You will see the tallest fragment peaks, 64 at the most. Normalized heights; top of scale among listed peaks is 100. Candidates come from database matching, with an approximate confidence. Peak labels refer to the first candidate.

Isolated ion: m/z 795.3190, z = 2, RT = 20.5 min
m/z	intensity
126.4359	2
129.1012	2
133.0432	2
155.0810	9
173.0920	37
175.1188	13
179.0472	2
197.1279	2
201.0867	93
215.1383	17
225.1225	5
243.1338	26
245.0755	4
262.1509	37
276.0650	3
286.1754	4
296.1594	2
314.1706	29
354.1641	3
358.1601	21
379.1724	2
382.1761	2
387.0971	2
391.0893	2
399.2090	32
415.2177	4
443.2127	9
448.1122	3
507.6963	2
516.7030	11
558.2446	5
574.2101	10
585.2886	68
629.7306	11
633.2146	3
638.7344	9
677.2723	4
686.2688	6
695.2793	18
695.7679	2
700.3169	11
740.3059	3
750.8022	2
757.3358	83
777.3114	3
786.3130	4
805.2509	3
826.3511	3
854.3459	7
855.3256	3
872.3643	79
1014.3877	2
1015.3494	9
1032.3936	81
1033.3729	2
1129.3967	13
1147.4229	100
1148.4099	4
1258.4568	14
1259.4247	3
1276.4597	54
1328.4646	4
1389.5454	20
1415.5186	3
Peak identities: immonium C(cam) = 133.0432, a2 = 173.0920, y1 = 175.1188, b2 = 201.0867, internal-EL-CO = 215.1383, internal-EL-H2O = 225.1225, internal-EL = 243.1338, internal-ED = 245.0755, y2 = 262.1509, internal-DC(+57.02) = 276.0650, a3 = 286.1754, b3-H2O = 296.1594, b3 = 314.1706, internal-LED = 358.1601, y6++ = 379.1724, internal-DC(+57.02)N(+0.98) = 391.0893, y3 = 399.2090, a4 = 415.2177, b4 = 443.2127, internal-DC(+57.02)N(+0.98)G = 448.1122, y8-H2O++ = 507.6963, y8++ = 516.7030, b5 = 558.2446, y9++ = 574.2101, y4 = 585.2886, y10-H2O++ = 629.7306, y10++ = 638.7344, y11-H2O++ = 686.2688, y11++ = 695.2793, y5 = 700.3169, y6-NH3 = 740.3059, y6 = 757.3358, p-H2O++ = 786.3130, y7-H2O = 854.3459, y7 = 872.3643, y8-H2O = 1014.3877, y8 = 1032.3936, y9 = 1147.4229, y10-H2O = 1258.4568, y10 = 1276.4597, y11 = 1389.5454, b12 = 1415.5186
Proposed peptide: AELEDC(+57.02)N(+0.98)GDWHSR [firm, 99%]
Mods: carbamidomethylation on C6 and deamidation on N7
Chemical formula: C64H92N20O26S
Calculated monoisotopic mass: 1588.6212 Da
Precursor mass error: +1.4 ppm
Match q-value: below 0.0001
Protein match: Cyanovirin-N domain-containing protein (SMACR_00708, A0A8S8ZT63)
Residues: 80-92
Protein's organism: Sordaria macrospora
Measured neutral mass: 1588.623 Da

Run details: The material is from Sordaria macrospora. The sample: strain: R19027 (wild type); genotype: wild type; genome: PRJNA391581; material: mycelium; time: 7 days; medium: BMM liquid medium; method: trypsin digestion, pH 8. Protease used: trypsin.